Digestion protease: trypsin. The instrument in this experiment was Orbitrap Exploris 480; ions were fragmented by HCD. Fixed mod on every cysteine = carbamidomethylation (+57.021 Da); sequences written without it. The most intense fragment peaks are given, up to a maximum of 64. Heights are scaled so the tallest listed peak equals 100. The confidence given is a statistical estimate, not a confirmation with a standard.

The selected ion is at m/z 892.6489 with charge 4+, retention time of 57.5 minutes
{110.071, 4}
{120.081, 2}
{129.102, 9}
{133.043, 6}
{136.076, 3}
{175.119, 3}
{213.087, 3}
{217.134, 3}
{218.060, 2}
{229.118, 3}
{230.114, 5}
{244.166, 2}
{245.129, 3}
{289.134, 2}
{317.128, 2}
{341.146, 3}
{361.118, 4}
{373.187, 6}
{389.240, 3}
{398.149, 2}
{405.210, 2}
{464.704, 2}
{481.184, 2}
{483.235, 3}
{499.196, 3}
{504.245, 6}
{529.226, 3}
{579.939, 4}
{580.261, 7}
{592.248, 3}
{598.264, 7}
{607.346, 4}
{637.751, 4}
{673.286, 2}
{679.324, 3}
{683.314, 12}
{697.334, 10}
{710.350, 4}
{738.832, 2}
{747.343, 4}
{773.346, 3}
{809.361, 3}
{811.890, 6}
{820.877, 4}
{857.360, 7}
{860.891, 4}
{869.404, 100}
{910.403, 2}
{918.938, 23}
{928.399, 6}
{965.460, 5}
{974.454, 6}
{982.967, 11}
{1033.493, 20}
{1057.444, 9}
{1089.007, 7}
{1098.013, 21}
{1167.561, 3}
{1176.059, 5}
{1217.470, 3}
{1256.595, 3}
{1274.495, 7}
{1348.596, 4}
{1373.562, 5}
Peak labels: H immonium at 110.071, F immonium at 120.081, C(cam) immonium at 133.043, Y immonium at 136.076, int PF-28 at 217.134, int CG at 218.060, int VE at 229.118, int TQ at 230.114, int PF at 245.129, int CGV at 317.128, int CAE at 361.118, int PFQ at 373.187, b3 at 398.149, b8(2+) at 464.704, b4-18 at 481.184, y7(2+) at 483.235, b4 at 499.196, b9(2+) at 529.226, y14(3+) at 579.939, b5 at 598.264, b11(2+) at 637.751, b6-18 at 679.324, y11(2+) at 683.314, b6 at 697.334, y12-17(2+) at 738.832, y12(2+) at 747.343, y6 at 809.361, y13(2+) at 820.877, b7 at 857.360, y14-17(2+) at 860.891, y14(2+) at 869.404, y15(2+) at 918.938, b8 at 928.399, y7 at 965.460, y16-17(2+) at 974.454, y16(2+) at 982.967, y17(2+) at 1033.493, b9 at 1057.444, y18-18(2+) at 1089.007, y18(2+) at 1098.013, y20(2+) at 1176.059, b10 at 1217.470, b11 at 1274.495, y11-17 at 1348.596, b12 at 1373.562
Potential peptides:
* EMHTVVCAECGVETQVPFQPTSDRPVYCRD (prob. 99%)
Mods: only the fixed ones | Formula: C149H231N43O51S4 | Share of listed intensity explained: 84% | Cleavages seen: 19 of 29 | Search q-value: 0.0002 | Measured neutral mass: 3566.566 Da